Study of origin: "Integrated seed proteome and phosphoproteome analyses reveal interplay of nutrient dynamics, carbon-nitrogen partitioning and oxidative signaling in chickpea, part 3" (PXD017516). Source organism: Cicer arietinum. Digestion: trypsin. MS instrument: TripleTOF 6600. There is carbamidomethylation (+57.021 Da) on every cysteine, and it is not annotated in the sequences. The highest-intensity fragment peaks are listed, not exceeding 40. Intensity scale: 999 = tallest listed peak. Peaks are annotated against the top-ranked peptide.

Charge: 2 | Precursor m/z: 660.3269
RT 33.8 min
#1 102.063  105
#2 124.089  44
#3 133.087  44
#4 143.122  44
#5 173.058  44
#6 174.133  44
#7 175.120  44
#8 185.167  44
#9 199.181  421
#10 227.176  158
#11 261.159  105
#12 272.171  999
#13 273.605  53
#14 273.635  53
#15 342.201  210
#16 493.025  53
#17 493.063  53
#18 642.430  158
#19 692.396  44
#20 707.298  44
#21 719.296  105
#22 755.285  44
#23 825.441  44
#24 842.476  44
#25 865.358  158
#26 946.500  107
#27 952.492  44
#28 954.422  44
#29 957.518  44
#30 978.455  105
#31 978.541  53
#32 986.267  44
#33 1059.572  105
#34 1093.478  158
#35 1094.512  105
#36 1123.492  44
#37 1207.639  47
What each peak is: y1 at 175.120; y2 at 272.171; y7 at 865.358; y8 at 978.455; y9 at 1093.478; b2 at 227.176; b3 at 342.201; a2 at 199.181; LF internal at 261.159
Sequences that fit:
#1 LLDLFDSEDPR (confident, 99%)
PTMs: none | Monoisotopic mass: 1318.6405 Da | Precursor error: -0.9 ppm | Explained intensity: 58% | Stretches of unproven order: F5-D9